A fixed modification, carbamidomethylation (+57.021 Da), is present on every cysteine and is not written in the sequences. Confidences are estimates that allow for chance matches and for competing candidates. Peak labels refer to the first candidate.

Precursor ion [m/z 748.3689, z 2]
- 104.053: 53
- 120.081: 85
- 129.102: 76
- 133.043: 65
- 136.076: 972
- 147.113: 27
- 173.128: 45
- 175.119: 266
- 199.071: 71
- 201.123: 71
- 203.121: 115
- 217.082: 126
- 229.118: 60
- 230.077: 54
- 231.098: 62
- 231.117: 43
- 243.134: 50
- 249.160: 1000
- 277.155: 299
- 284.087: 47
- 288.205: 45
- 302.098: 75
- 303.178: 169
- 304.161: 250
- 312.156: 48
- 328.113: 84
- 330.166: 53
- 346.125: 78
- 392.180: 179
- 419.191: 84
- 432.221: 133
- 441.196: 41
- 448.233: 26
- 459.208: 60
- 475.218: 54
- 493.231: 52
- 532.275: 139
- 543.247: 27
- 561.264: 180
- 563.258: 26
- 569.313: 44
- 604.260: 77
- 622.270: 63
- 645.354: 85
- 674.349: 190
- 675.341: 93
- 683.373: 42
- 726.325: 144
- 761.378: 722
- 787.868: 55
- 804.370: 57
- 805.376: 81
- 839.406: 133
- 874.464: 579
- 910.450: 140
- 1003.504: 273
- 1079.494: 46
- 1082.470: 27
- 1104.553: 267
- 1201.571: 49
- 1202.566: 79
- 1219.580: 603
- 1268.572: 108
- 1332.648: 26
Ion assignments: {"y1": 175.12, "y2": 303.18, "y3": 432.22, "y4": 561.26, "y5": 674.35, "y6": 761.38, "y7": 874.46, "y8": 1003.50, "y9": 1104.55, "y10": 1219.58, "b2": 277.16, "b3": 392.18, "b4": 493.23, "b5": 622.27, "y4-H2O": 543.25, "y10-H2O": 1201.57, "b4-H2O": 475.22, "b5-H2O": 604.26, "b7-H2O": 804.37, "a2": 249.16, "internal-LS-CO": 173.13, "internal-DT-H2O": 199.07, "internal-LS": 201.12, "internal-DT": 217.08, "internal-LD": 229.12, "internal-TE": 231.10, "internal-EL": 243.13, "internal-LDT-H2O": 312.16, "internal-DTE-H2O": 328.11, "internal-LDT": 330.17, "internal-DTE": 346.13, "internal-LDTE": 459.21, "imm Y": 136.08}
Candidate: YLDTELSLEEQR, 0.99
Modifications: none | Chemical formula: C64H102N16O25 | Calculated monoisotopic mass: 1494.7202 Da | Error: +2.0 ppm | Bonds covered: 10 of 11 | Protein: FH1/FH2 domain-containing protein 1 (FHOD1, Q9Y613) | Protein positions: 81-92 | Organism: Homo sapiens | Measured neutral mass: 1494.723 Da | Residues the ladder does not order: Y1-L2

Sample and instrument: The sample under study is from Homo sapiens. Sample details: material: peripheral blood mononuclear cell nuclear extract; treatment: none (nuclear proteome); extract: nuclear extract, FASP digest; method: label-free, SAX fractionation; fraction: SAX pH 3. Fragmentation technique: HCD.